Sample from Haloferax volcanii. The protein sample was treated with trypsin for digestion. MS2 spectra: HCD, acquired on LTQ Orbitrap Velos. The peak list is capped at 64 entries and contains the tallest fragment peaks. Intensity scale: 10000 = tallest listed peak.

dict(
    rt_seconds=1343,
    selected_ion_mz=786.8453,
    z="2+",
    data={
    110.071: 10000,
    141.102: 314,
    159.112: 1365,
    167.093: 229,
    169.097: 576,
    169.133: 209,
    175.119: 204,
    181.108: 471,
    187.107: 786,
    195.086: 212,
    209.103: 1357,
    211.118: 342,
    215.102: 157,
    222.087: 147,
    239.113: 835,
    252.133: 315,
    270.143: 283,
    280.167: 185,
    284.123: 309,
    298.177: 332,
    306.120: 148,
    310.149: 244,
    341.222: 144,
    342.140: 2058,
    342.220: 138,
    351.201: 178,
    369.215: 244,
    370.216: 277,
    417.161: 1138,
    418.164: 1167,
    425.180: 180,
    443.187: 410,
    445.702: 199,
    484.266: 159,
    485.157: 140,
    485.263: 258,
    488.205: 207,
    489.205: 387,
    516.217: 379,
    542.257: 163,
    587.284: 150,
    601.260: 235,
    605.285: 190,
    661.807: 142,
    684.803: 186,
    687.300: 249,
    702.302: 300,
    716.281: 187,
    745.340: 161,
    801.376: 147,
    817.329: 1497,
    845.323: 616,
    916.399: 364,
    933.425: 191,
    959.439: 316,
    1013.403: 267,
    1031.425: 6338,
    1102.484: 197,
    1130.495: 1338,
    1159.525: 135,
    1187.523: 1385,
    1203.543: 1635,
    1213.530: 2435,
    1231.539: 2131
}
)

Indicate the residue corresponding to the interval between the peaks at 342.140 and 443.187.
Here the gap is 101.047, a match for threonine (T) with its residue mass of 101.048.

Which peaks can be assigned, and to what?
342.140 -> y3, 443.187 -> y4, 542.257 -> y5, 187.107 -> b2, 702.302 -> b6, 817.329 -> b7, 916.399 -> b8, 1031.425 -> b9, 516.217 -> b9²⁺, 1130.495 -> b10, 1231.539 -> b11, 684.803 -> b12²⁺, 425.180 -> y4-H2O, 169.097 -> b2-H2O, 1213.530 -> b11-H2O, 159.112 -> a2, 1203.543 -> a11, 181.108 -> internal HA-CO, 209.103 -> internal HA, 211.118 -> internal TH-CO, 215.102 -> internal DV, 239.113 -> internal TH, 310.149 -> internal THA, 110.071 -> immonium H

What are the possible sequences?
SVEDRDDVDVTHAD - firm

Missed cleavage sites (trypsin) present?
1, namely after R5.

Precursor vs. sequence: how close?
With a calculated m/z of 786.8423, the error comes to +3.9 ppm.